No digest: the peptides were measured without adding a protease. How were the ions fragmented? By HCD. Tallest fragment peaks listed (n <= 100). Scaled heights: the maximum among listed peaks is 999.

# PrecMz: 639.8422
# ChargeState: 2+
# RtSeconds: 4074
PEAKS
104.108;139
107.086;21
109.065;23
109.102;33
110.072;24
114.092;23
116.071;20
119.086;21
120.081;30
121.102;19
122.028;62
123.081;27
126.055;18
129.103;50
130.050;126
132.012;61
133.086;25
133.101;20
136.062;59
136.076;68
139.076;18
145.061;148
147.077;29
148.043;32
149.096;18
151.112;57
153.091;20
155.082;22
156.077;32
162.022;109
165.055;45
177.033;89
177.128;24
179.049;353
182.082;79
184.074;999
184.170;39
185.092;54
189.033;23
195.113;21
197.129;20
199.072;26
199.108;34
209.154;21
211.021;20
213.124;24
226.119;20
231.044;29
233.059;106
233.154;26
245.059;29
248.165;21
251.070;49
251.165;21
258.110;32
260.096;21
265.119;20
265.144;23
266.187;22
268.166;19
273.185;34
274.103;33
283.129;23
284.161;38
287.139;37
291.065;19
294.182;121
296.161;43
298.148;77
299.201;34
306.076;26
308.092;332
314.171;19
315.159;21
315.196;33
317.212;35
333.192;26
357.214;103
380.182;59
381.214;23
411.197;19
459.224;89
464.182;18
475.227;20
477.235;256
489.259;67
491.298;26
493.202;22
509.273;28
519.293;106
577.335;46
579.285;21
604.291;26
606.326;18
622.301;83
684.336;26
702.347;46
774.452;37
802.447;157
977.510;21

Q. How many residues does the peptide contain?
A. Number of residues: 13.

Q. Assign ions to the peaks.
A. 136.076 (imm(Y)), 182.082 (y1), 185.092 (b2), 265.119 (y2-H2O), 283.129 (y2), 284.161 (b3), 380.182 (y3), 381.214 (b4), 459.224 (y4-H2O), 477.235 (y4), 577.335 (b6), 684.336 (y7-H2O), 702.347 (y7), 774.452 (a9), 802.447 (b9), 977.510 (y10-H2O)

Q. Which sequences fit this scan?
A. SPVPPVPGAPPTY
Reliability: very high, 99%
Could also be: n/a

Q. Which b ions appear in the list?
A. b2, b3, b4, b6 and b9.

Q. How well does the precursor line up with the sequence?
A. The theoretical value, m/z 639.8401, yields a relative error of +3.3 ppm.

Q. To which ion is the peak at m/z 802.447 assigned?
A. Peak m/z 802.447 -> b9: the first 9 residues (SPVPPVPGA), charge 1+.

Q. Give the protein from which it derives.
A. Epsin-1 (Epn1, Q80VP1), residues 535 to 547.